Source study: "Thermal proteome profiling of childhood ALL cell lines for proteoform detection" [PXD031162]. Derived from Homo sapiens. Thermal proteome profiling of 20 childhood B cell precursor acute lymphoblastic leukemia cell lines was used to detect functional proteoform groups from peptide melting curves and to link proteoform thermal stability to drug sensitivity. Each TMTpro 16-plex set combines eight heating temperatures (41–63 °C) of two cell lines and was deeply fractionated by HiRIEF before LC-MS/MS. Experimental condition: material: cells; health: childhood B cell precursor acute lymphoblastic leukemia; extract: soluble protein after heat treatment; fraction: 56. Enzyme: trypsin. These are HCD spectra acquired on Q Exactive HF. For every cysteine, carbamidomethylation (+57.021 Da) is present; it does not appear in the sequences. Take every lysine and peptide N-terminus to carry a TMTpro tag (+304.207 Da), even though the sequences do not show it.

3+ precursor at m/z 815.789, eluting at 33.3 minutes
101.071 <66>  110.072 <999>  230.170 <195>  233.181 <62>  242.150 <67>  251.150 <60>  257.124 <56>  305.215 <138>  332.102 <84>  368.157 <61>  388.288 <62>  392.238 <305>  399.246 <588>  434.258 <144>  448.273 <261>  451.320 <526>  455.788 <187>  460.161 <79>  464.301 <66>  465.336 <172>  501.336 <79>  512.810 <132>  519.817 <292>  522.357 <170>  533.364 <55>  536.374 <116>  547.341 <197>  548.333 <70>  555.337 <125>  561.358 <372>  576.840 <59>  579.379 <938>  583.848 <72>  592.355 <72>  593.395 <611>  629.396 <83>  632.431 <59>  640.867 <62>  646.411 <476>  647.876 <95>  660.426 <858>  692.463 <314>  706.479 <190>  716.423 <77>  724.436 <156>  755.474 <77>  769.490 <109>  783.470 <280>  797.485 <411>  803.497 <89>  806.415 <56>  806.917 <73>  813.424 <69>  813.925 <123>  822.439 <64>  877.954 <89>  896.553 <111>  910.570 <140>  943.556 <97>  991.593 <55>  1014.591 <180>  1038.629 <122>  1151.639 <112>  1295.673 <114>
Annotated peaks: 451.320 = y1, 522.357 = y2, 579.379 = y3, 692.463 = y4, 991.593 = y7, 448.273 = b1, 561.358 = b2, 660.426 = b3, 797.485 = b4, 399.246 = b4 2+, 910.570 = b5, 455.788 = b5 2+, 1038.629 = b6, 519.817 = b6 2+, 555.337 = b7 2+, 583.848 = b8 2+, 647.876 = b9 2+, 813.424 = b12 2+, 803.497 = y5-NH3, 533.364 = a2, 632.431 = a3, 769.490 = a4, 242.150 = internal-IQ, 251.150 = internal-HI, 257.124 = internal-QAG, 332.102 = internal-CGN, 460.161 = internal-QCGN, 101.071 = immonium Q, 110.072 = immonium H, 305.215 = whole tag, 813.925 = b12 2+ isotope
Matches:
#1 E(me)IVHIQAGQCGNQIGAK (0.45)
#2 E(me)IVHLQAGQCGNQIGAK (0.45)
The I/L forms fit the peaks equally well.
Neutral mass: 2444.345 Da